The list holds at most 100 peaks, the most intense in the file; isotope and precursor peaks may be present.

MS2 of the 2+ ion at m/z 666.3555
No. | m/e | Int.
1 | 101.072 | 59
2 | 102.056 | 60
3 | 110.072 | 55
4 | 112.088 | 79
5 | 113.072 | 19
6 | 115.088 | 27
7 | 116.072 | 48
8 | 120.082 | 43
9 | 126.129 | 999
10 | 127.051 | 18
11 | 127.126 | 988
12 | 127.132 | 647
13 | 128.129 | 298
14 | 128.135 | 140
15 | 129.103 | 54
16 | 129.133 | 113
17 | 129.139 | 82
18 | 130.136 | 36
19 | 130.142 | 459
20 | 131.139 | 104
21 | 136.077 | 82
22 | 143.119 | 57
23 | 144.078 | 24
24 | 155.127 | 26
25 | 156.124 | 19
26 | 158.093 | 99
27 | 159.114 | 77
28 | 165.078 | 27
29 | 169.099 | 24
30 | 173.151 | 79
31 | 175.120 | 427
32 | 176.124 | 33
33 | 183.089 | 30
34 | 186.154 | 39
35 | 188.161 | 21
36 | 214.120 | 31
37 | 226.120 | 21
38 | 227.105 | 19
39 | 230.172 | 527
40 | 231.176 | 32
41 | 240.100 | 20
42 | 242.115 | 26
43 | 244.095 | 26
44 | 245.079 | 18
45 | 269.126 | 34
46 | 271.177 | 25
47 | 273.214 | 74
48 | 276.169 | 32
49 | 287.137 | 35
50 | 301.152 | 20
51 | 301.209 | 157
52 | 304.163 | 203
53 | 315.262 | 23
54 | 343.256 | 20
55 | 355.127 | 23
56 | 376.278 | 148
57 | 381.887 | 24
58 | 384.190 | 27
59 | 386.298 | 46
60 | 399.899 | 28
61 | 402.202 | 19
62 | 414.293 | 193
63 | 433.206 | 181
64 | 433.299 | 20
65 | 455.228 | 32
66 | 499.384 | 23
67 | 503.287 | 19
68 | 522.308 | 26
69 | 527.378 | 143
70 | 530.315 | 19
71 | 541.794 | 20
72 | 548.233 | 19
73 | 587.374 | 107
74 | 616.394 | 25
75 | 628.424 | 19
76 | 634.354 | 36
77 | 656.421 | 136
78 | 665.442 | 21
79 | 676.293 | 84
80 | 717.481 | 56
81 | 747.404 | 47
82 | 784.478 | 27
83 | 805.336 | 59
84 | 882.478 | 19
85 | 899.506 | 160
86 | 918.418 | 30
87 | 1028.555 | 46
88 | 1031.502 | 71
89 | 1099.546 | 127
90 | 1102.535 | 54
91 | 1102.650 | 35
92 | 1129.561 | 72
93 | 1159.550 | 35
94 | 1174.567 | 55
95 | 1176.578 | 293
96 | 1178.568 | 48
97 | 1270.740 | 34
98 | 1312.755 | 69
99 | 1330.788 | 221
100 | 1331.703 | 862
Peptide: [TMT6plex]-ALIEQDQ[Deamidated]ER (confidence 0.99)
Calculated mass: 1330.6931 Da
Precursor mass error: +2.5 ppm
Matched intensity: 73%
Bonds covered: 8 of 8
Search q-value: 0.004
Species: Cupriavidus necator
Neutral mass: 1330.696 Da
Order not shown by the fragments: none
Interpreted peaks: imm. Q (101.07); imm. E (102.06); imm. R-NH3 (112.09); tag reporter (126.13); tag reporter (127.13); tag reporter (127.13); tag reporter (128.13); tag reporter (128.14); tag reporter (129.13); tag reporter (129.14); tag reporter (130.14); tag reporter (130.14); tag reporter (131.14); y1-NH3 (158.09); y1 (175.12); y1+i (176.12); whole tag (230.17); whole tag+i (231.18); a1 (273.21); y2-NH3 (287.14); b1 (301.21); y2 (304.16); a2 (386.30); b2 (414.29); y3 (433.21); a3 (499.38); b3 (527.38); y4 (548.23); a4 (628.42); b4 (656.42); y5 (676.29); b5 (784.48); y6 (805.34); b6-NH3 (882.48); b6 (899.51); y7 (918.42); b7 (1028.56); y8 (1031.50); prec (1331.70)

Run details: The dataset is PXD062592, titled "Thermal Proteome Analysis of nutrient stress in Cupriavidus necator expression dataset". In terms of species, the sample is from Cupriavidus necator H16. Experimental condition: strain: H16; material: cells. Peptides were generated by digestion with trypsin. Tandem mass spectra were obtained on Q Exactive. Charge deconvolution was applied to those fragments whose charge was readable.